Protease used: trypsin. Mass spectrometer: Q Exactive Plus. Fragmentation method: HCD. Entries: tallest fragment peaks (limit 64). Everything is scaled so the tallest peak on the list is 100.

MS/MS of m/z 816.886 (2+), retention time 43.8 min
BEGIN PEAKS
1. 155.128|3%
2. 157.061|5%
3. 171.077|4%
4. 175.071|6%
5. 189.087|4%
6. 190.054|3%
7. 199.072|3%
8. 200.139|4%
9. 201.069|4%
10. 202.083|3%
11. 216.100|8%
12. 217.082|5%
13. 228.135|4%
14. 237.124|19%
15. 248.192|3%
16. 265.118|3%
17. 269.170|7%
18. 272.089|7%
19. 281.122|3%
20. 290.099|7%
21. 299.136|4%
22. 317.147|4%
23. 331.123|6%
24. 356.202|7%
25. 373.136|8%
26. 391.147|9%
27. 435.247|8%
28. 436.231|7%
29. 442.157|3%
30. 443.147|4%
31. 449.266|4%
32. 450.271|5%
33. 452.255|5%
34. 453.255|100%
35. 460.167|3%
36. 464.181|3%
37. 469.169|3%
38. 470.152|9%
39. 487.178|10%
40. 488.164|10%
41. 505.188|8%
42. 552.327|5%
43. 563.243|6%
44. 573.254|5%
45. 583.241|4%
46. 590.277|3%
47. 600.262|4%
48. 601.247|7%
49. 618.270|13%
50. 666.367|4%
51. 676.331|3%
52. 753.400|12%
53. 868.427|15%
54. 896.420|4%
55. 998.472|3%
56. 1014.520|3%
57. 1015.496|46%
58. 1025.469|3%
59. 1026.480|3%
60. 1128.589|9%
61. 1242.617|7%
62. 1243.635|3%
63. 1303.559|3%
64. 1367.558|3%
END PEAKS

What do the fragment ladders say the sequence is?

The neutral mass is 1631.757 Da for the 2+ precursor at m/z 816.886.

y series, C-terminal residue first, counted from water plus a proton (19.018):
y1 155.128: +136.110 = K(+8.01)
y2 269.170: +114.042 = N
y3 356.202: +87.032 = S
y4 453.255: +97.053 = P
y5 552.327: +99.072 = V
y6 666.367: +114.040 = N
y7 753.400: +87.033 = S
y8 868.427: +115.027 = D
y9 1015.496: +147.069 = F
y10 1128.589: +113.093 = L/I
y11 1242.617: +114.028 = N
Gap from the last y ion to MH+: 390.15 = a gap (residues unknown)

The b ions, taken from the N-terminus, build up from a proton (1.007):
b2 175.071: +174.064 = a gap that may be A + C, or S + S (this step gives no order)
b3 290.099: +115.028 = D
b4 391.147: +101.048 = T
b5 505.188: +114.041 = N
b6 618.270: +113.082 = L/I

From these steps alone: (174.064 Da)DTNLFDSNVPSNK(+8.01). Any L could be I.

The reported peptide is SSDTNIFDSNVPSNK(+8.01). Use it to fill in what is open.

The gap of 174.064 is SS, calculated 174.064.
Its calculated mass is 1631.752 Da, and the precursor gives 1631.757.

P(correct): 0.99
Annotated peaks: 155.13 y1 | 269.17 y2 | 356.20 y3 | 453.26 y4 | 552.33 y5 | 666.37 y6 | 753.40 y7 | 868.43 y8 | 1015.50 y9 | 1128.59 y10 | 1242.62 y11 | 175.07 b2 | 290.10 b3 | 391.15 b4 | 505.19 b5 | 618.27 b6 | 435.25 y4-18 | 436.23 y4-17 | 998.47 y9-17 | 157.06 b2-18 | 272.09 b3-18 | 373.14 b4-18 | 487.18 b5-18 | 488.16 b5-17 | 600.26 b6-18 | 601.25 b6-17 | 590.28 a6 | 189.09 internal DT-28 | 199.07 internal DT-18 | 200.14 internal NI-28 | 202.08 internal SN | 216.10 internal TN | 217.08 internal DT | 228.14 internal NI | 299.14 internal PSN | 331.12 internal DTN | 464.18 internal FDSN